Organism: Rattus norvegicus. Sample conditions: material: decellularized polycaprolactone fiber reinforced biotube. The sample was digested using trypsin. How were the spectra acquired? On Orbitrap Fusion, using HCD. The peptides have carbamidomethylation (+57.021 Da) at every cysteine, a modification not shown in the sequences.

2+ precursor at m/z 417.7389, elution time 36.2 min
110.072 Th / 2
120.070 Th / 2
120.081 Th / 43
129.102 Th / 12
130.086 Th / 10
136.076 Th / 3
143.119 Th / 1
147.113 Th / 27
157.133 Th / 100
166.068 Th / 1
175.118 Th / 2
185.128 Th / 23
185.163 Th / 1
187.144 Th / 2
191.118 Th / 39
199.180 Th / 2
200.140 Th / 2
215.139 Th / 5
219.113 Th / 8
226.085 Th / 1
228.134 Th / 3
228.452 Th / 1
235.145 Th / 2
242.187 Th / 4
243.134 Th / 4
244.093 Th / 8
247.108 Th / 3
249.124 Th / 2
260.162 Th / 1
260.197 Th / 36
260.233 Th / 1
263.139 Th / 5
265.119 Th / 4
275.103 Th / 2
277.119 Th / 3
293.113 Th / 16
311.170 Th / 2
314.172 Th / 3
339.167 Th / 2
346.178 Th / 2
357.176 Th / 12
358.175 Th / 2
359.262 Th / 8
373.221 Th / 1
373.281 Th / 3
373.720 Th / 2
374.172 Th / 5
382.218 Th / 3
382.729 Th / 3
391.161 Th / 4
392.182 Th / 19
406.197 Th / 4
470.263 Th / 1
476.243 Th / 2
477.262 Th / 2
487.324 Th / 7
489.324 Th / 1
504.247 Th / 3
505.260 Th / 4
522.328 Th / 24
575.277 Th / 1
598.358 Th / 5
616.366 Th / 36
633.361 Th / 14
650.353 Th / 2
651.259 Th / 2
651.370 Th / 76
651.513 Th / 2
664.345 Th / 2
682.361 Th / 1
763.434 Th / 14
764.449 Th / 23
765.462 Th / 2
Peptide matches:
1. AFENIIK (99%)
PTMs: none; Theoretical neutral mass: 833.4647 Da; Mass error: -1.7 ppm; Share of listed intensity explained: 40%; Bond coverage: 6 of 6; Source protein: Interferon-induced GTP-binding protein Mx1 (Mx1, P18588); Neutral mass: 833.463 Da
Identified fragments:
147.113  y1
260.197  y2
373.281  y3
487.324  y4
616.366  y5
763.434  y6
382.218  y6(2+)
219.113  b2
575.277  b5
129.102  y1-H2O
130.086  y1-NH3
242.187  y2-H2O
598.358  y5-H2O
191.118  a2
339.167  internal ENI-H2O
357.176  internal ENI
391.161  internal FEN
470.263  internal ENII
504.247  internal FENI
120.081  immonium F